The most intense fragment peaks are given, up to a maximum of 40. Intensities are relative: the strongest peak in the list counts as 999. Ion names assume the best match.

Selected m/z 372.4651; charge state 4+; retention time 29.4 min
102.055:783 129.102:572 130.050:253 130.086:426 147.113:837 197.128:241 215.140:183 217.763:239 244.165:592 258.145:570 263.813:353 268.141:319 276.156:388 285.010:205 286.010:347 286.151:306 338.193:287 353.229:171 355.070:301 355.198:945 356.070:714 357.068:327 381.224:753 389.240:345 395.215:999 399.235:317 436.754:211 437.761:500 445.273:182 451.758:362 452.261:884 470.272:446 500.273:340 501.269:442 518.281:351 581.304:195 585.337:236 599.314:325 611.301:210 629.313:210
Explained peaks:
- 395.215: b6^2+
- 147.113: y1
- 244.165: y2
- 129.102: y1-H2O
- 130.086: y1-NH3
- 451.758: b7^2+
- 263.813: b6^3+
- 338.193: b5^2+
- 585.337: y5
Peptide candidates:
1) RRQPHNLPPFPK: very likely
Bond coverage: 5 of 11; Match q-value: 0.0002; Taxon: Mus musculus; Measured neutral mass: 1485.831 Da; Stretches of unproven order: R1-H5, P8-F10
Likely co-fragmented peptide: ERLAEEIEK [z=3] - y2 276.156, b2 286.151, y3 389.240, b3 399.235, b4 470.272, y4 518.281, b5 599.314

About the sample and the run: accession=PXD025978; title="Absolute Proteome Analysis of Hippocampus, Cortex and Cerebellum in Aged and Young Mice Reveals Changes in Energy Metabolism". The sample analysed here came from Mus musculus. Conditions of this sample: strain: C57BL/10J; extract: SDS lysate, MED FASP LysC and trypsin digest. Enzyme used for proteolysis: trypsin. Instrument used: Q Exactive HF. Fragmentation used: HCD.